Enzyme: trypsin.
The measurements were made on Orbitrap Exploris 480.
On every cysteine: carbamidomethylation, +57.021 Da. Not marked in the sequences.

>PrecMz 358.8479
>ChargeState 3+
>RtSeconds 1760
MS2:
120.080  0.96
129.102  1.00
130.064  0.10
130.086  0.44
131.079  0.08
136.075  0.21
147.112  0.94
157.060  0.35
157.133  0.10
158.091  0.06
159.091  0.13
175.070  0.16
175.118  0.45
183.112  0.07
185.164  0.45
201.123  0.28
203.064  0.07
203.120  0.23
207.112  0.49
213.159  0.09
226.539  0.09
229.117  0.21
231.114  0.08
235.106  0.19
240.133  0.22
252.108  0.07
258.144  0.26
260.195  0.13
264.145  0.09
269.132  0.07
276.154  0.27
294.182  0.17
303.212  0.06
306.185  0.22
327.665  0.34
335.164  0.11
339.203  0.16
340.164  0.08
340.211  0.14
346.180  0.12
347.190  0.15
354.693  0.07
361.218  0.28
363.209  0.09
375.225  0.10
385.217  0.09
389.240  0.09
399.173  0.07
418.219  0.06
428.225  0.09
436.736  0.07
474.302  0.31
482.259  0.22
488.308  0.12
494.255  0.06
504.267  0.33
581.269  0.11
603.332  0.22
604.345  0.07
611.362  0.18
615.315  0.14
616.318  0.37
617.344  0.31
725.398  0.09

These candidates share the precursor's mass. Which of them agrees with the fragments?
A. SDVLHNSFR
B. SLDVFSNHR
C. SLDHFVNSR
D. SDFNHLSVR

(D)
Matching the b and y ions to the spectrum gives 4 for A, 3 for B, 3 for C and 10 for D.

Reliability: near certain, 99%
Peak labels: immonium F = 120.080; y1 = 175.118; y4 = 474.302; y3 = 361.218; y5²⁺ = 306.185; y5 = 611.362; a2 = 175.070; y6 = 725.398; y6²⁺ = 363.209; y7-NH3²⁺ = 428.225; y6-NH3²⁺ = 354.693; b2 = 203.064; y7²⁺ = 436.736; y8²⁺ = 494.255; y1-NH3 = 158.091